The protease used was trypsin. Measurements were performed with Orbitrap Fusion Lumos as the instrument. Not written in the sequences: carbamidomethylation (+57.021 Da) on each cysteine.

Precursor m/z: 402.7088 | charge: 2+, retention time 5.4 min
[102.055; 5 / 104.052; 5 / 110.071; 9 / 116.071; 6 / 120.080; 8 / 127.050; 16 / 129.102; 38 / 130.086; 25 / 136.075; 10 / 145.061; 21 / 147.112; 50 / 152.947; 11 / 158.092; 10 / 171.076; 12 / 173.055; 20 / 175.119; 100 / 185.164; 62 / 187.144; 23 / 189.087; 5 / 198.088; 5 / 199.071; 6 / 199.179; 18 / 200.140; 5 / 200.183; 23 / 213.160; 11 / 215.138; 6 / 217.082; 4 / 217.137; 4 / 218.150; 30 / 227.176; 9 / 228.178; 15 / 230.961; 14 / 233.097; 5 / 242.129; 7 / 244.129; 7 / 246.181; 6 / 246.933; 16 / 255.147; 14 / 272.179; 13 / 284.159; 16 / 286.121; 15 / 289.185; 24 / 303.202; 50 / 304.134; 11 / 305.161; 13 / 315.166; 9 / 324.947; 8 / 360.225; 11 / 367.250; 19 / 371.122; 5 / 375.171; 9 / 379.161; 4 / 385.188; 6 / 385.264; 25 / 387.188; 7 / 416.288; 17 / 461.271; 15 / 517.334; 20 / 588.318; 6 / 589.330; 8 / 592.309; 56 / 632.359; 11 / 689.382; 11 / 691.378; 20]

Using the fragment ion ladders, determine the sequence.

For the precursor at m/z 402.7088 in charge state 2+, the neutral mass is 803.403 Da.

y series, reading in from the C-terminus, initial value water plus a proton (19.018):
y1 147.112: +128.094 = K
y2 246.181: +99.069 = V
y3 303.202: +57.021 = G
y4 416.288: +113.086 = L/I
y5 517.334: +101.046 = T
y6 632.359: +115.025 = D
y7 689.382: +57.023 = G
Going from the last y ion to the whole peptide (MH+): 115.03 = D

This spectrum was matched to DGDTIGVK, which has a computed mass of 803.402 Da. The masses do not tell L from I, so that choice is not read from the ladders.

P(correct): 99%
Fragment assignments:
- 129.102: y_1-H2O
- 130.086: y_1-NH3
- 145.061: a_2
- 147.112: y_1
- 173.055: b_2
- 246.181: y_2
- 303.202: y_3
- 371.122: b_4-H2O
- 387.188: GDTI internal
- 416.288: y_4
- 517.334: y_5
- 632.359: y_6
- 689.382: y_7